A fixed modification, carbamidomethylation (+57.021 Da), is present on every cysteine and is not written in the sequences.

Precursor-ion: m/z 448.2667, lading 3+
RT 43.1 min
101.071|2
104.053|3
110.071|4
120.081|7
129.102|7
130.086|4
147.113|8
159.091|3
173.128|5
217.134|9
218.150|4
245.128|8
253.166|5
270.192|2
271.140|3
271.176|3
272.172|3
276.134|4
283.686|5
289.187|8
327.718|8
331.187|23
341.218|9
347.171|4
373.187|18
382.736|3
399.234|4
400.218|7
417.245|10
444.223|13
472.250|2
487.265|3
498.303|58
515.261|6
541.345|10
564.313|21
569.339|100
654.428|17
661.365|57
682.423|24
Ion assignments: y1 (147.113) | y2 (218.150) | y3 (289.187) | y4 (417.245) | y5 (564.313) | y6 (661.365) | y6++ (331.187) | b2 (270.192) | b4 (498.303) | b5 (569.339) | b6 (682.423) | y1-H2O (129.102) | y1-NH3 (130.086) | y3-H2O (271.176) | y4-H2O (399.234) | y4-NH3 (400.218) | y9-NH3++ (472.250) | b2-NH3 (253.166) | a5 (541.345) | a6 (654.428) | PF-CO internal (217.134) | PF internal (245.128) | QAA internal (271.140) | FQ internal (276.134) | FQA internal (347.171) | PFQ internal (373.187) | PFQA internal (444.223) | PFQAA internal (515.261) | imm. Q (101.071) | imm. F (120.081)
Proposed sequence: LRLDALPFQAAK
Probability correct: 0.99
Mods: none
Molecular formula: C62H103N17O16
Precursor mass error: +1.0 ppm
Explained intensity: 91%
Bonds covered: 9 of 11
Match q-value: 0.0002
Taxon: Homo sapiens
Observed mass: 1341.778 Da

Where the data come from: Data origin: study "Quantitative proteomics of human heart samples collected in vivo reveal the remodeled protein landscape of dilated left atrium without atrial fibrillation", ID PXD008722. The sample was sourced from Homo sapiens. Sample details: material: right atrium biopsy; clinical group: mitral valve regurgitation; fraction: 6. Protease for the digest: trypsin. Which instrument and fragmentation? Q Exactive and HCD.